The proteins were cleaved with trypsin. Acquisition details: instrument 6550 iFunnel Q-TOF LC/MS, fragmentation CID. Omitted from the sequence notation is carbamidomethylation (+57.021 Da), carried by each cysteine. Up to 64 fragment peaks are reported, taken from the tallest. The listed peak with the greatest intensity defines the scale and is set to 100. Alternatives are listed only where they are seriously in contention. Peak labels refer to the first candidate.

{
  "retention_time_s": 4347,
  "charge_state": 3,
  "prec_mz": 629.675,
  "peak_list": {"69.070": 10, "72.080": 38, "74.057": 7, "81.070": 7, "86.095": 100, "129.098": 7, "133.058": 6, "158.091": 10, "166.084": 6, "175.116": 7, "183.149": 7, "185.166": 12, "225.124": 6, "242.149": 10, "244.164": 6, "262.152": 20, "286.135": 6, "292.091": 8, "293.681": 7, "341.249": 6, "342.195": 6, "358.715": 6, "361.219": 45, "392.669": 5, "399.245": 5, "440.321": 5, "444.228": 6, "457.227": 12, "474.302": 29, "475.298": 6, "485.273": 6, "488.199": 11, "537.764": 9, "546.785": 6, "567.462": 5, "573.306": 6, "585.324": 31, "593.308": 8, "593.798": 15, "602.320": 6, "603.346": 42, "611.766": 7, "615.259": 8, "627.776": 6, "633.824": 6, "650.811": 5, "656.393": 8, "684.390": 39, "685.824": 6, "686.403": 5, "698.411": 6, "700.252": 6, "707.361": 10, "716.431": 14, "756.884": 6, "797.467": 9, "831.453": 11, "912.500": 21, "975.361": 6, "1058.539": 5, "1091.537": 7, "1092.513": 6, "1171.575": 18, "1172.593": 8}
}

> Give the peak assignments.
y(1) 175.116, y(2) 262.152, y(3) 361.219, y(4) 474.302, y(5) 603.346, y(6) 716.431, y(6)^2 358.715, y(7) 831.453, y(11)^2 602.320, b(5) 585.324, b(6) 684.390, b(7) 797.467, b(7)^2 399.245, b(8) 912.500, b(9)^2 485.273, b(11) 1171.575, b(13)^2 707.361, y(1)-NH3 158.091, y(6)-H2O 698.411, y(11)-H2O^2 593.308, y(11)-NH3^2 593.798, b(12)-H2O^2 633.824, a(6) 656.393, DELV internal 457.227, imm(V) 72.080, imm(L/I) 86.095

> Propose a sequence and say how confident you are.
VKDELVLDGSDIELVSR
Certainty: 99%

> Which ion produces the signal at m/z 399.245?
The ion at m/z 399.245 is b(7)^2, corresponding to the first 7 residues (VKDELVL), charge 2+.

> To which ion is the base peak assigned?
The peak at m/z 86.095 belongs to imm(L/I), i.e. the immonium ion of leucine or isoleucine.